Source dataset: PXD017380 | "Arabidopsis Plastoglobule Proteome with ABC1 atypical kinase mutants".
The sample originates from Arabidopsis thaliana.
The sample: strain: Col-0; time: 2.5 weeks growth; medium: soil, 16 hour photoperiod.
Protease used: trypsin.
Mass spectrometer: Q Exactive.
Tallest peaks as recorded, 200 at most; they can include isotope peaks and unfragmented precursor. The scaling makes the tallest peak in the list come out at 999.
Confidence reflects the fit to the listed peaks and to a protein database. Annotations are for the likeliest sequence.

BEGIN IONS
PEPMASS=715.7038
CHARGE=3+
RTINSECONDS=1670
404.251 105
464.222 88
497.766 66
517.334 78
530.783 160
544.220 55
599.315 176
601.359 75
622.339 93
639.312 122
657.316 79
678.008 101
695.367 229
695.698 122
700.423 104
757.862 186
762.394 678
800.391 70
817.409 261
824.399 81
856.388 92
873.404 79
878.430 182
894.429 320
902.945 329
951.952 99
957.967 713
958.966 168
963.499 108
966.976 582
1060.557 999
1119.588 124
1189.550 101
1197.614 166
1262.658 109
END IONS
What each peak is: 1060.557: y(10), 957.967: y(17)-H2O++, 762.394: y(14)++, 966.976: y(17)++, 902.945: y(16)++, 894.429: y(16)-NH3++, 817.409: y(15)-H2O++, 599.315: y(11)++, 1197.614: y(11), 530.783: y(10)++, 963.499: y(9), 404.251: y(4), 678.008: y(18)+++, 622.339: b(5), 517.334: y(5)
ID: LVQH(ox)QPTQHPTSEELSIGK
Assignment confidence: 0.40
Also possible: nothing close
Observed mass: 2144.090 Da